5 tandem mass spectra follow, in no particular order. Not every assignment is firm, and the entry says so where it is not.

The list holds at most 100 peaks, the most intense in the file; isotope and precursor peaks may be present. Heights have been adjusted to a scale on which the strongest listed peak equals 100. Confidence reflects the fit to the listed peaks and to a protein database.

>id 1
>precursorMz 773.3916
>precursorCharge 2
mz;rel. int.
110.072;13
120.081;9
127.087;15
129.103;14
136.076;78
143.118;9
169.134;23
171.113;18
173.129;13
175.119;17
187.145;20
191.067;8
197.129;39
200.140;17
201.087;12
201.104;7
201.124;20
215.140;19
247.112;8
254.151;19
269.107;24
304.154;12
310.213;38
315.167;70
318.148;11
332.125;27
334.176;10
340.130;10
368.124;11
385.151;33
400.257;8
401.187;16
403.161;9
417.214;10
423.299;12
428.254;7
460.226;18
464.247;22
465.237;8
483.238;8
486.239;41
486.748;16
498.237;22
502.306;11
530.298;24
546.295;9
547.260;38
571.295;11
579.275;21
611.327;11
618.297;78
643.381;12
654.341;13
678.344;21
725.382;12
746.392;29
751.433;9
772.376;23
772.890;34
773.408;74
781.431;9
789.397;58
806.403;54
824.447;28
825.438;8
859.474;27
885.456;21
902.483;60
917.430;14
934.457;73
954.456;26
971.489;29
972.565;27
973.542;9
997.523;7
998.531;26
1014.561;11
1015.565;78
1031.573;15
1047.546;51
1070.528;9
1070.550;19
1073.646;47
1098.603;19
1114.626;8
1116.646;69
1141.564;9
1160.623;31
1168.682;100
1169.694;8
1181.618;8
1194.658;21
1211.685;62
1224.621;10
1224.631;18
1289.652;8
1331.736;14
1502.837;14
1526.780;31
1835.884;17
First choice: MHTIK[Carbamyl]AVM[Oxidation]VATLGD
Reliability: low, 40%
Annotated peaks: 110.072 -> H immonium, 191.067 -> y2, 269.107 -> b2, 304.154 -> y3, 465.237 -> b4-H2O, 483.238 -> b4, 486.239 -> b8 2+, 571.295 -> b10 2+, 654.341 -> b5, 725.382 -> b6, 824.447 -> b7, 954.456 -> b8-NH3, 971.489 -> b8, 1070.550 -> b9, 1141.564 -> b10, 1224.621 -> b11-H2O

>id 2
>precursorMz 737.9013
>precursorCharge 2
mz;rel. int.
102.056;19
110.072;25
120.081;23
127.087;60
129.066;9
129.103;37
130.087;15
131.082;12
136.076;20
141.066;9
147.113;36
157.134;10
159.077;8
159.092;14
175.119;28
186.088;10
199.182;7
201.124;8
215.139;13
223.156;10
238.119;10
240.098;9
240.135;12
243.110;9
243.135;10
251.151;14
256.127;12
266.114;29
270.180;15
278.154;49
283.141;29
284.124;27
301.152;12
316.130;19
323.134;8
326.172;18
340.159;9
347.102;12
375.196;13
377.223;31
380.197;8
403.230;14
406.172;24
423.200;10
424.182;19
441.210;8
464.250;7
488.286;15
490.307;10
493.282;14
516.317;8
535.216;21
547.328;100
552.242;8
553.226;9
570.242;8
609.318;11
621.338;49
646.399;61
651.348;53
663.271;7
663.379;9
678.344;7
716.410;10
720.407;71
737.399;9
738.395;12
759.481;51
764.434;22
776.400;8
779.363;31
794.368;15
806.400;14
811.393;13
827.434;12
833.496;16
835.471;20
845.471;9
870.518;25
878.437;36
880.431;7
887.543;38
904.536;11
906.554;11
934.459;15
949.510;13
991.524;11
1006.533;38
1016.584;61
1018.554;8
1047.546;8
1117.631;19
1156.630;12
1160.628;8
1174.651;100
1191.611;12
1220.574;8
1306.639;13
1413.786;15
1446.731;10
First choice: EK[Carbamyl]GTEQLVGLVMK
Reliability: high, 90%
Annotated peaks: 102.056 -> a1, 129.103 -> y1-H2O, 130.087 -> y1-NH3, 147.113 -> y1, 270.180 -> LVG internal, 278.154 -> y2, 283.141 -> b2-H2O, 284.124 -> b2-NH3, 301.152 -> b2, 340.159 -> b3-H2O, 377.223 -> y3, 441.210 -> b4-H2O, 490.307 -> y4, 547.328 -> y5, 646.399 -> y6, 759.481 -> y7, 811.393 -> b7-H2O, 870.518 -> y8-NH3, 887.543 -> y8, 1016.584 -> y9, 1117.631 -> y10, 1174.651 -> y11

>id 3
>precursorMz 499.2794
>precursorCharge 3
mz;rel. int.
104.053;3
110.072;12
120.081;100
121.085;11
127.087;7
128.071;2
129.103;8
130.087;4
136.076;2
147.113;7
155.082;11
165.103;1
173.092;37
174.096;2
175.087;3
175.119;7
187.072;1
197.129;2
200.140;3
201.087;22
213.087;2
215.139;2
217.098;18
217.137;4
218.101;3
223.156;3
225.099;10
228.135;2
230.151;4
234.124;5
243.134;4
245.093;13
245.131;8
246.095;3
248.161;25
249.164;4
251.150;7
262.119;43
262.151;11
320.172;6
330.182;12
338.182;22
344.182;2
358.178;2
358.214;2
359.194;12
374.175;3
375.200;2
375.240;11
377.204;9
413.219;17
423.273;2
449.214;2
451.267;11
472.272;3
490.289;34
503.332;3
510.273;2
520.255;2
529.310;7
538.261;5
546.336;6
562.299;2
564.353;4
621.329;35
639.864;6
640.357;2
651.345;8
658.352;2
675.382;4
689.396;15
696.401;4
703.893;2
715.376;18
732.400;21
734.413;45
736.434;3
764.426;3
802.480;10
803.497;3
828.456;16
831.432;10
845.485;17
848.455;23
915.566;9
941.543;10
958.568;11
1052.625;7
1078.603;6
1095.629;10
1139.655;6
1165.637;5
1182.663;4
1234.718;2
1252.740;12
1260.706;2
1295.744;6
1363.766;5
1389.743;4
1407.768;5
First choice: AELSHLLGEK[Carbamyl]LSR
Reliability: high, 90%
Annotated peaks: 110.072 -> H immonium, 173.092 -> a2, 174.096 -> a2 isotope, 175.119 -> y1, 201.087 -> b2, 262.151 -> y2, 320.172 -> LSH-H2O internal, 338.182 -> LSH internal, 451.267 -> LSHL internal, 520.255 -> b5-H2O, 529.310 -> y4-NH3, 538.261 -> b5, 546.336 -> y4, 639.864 -> y11-NH3 2+, 651.345 -> b6, 658.352 -> y5-NH3, 675.382 -> y5, 703.893 -> y12-H2O 2+, 715.376 -> y6-NH3, 732.400 -> y6, 736.434 -> a7, 764.426 -> b7, 828.456 -> y7-NH3, 845.485 -> y7, 941.543 -> y8-NH3, 958.568 -> y8, 1078.603 -> y9-NH3, 1095.629 -> y9, 1165.637 -> y10-NH3, 1182.663 -> y10, 1295.744 -> y11, 1407.768 -> y12-NH3

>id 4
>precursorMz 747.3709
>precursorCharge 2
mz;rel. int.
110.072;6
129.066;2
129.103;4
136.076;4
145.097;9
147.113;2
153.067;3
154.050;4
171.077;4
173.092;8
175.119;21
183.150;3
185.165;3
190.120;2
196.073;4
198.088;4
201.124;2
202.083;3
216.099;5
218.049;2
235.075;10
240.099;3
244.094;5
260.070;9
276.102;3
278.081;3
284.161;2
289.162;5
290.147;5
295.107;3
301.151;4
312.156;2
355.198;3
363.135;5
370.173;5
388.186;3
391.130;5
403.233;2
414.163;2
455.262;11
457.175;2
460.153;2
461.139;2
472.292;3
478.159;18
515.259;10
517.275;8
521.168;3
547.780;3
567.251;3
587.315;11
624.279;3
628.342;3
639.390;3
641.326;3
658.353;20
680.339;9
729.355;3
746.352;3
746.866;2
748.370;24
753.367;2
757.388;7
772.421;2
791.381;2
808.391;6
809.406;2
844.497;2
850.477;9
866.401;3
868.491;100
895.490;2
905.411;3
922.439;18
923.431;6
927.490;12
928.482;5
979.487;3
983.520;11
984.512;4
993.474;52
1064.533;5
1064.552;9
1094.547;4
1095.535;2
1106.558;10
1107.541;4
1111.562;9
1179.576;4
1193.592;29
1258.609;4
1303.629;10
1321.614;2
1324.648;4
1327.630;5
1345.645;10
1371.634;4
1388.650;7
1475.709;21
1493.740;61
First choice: TAQSLANQYNIDR
Reliability: high, 90%
Annotated peaks: 136.076 -> Y immonium, 145.097 -> a2, 173.092 -> b2, 175.119 -> y1, 290.147 -> y2, 301.151 -> b3, 370.173 -> b4-H2O, 388.186 -> b4, 403.233 -> y3, 517.275 -> y4, 680.339 -> y5, 791.381 -> y6-NH3, 808.391 -> y6, 905.411 -> y7-NH3, 922.439 -> y7, 993.474 -> y8, 1106.558 -> y9, 1193.592 -> y10, 1303.629 -> y11-H2O, 1493.740 -> p

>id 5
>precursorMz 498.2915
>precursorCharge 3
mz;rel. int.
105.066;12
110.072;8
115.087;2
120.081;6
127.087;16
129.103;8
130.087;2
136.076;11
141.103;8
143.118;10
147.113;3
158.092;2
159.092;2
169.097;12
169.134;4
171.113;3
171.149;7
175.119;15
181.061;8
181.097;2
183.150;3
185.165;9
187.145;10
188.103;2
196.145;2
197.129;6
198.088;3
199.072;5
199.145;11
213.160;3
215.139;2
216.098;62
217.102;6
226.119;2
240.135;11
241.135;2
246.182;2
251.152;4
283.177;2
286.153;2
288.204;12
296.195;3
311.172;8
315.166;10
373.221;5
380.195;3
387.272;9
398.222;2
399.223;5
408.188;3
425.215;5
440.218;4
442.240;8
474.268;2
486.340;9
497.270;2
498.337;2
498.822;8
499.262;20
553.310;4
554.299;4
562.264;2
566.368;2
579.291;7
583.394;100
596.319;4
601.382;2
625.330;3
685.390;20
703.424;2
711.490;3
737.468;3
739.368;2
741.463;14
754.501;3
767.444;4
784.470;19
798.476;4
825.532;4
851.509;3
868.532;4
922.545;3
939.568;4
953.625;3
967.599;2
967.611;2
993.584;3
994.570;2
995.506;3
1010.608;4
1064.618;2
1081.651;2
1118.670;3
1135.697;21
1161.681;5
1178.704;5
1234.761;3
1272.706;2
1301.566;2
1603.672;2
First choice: SQVPAAANK[Carbamyl]PVVLR
Reliability: high, 90%
Annotated peaks: 141.103 -> PA-CO internal, 158.092 -> y1-NH3, 169.097 -> PA internal, 169.134 -> VP-CO internal, 171.149 -> VV-CO internal, 175.119 -> y1, 185.165 -> VL-CO internal, 188.103 -> a2, 197.129 -> VP internal, 198.088 -> b2-H2O, 199.072 -> b2-NH3, 199.145 -> VV internal, 213.160 -> VL internal, 216.098 -> b2, 217.102 -> b2 isotope, 240.135 -> PAA internal, 286.153 -> NK[Carbamyl] internal, 288.204 -> y2, 296.195 -> PVV internal, 311.172 -> PAAA internal, 315.166 -> b3, 387.272 -> y3, 425.215 -> PAAAN internal, 486.340 -> y4, 554.299 -> b6, 566.368 -> y5-NH3, 583.394 -> y5, 596.319 -> PAAANK[Carbamyl] internal, 625.330 -> b7, 703.424 -> y13 2+, 737.468 -> y6-NH3, 739.368 -> b8, 754.501 -> y6, 851.509 -> y7-NH3, 868.532 -> y7, 922.545 -> y8-NH3, 939.568 -> y8, 993.584 -> y9-NH3, 1010.608 -> y9, 1064.618 -> y10-NH3, 1081.651 -> y10, 1161.681 -> y11-NH3, 1178.704 -> y11

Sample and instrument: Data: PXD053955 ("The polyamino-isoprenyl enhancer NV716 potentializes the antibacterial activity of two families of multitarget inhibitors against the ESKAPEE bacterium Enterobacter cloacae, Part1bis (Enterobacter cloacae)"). The analysed material came from Enterobacter cloacae. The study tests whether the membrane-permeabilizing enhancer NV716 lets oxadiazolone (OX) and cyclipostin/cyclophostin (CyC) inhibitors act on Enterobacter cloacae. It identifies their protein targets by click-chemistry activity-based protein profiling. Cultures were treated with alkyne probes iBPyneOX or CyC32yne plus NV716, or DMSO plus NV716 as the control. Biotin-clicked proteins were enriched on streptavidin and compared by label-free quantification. The protein sample was treated with trypsin for digestion. The mass spectrometer used for acquisition was Q Exactive Plus. These are deconvoluted peaks, so an ion of higher charge, the precursor included, can appear at its 1+ m/z.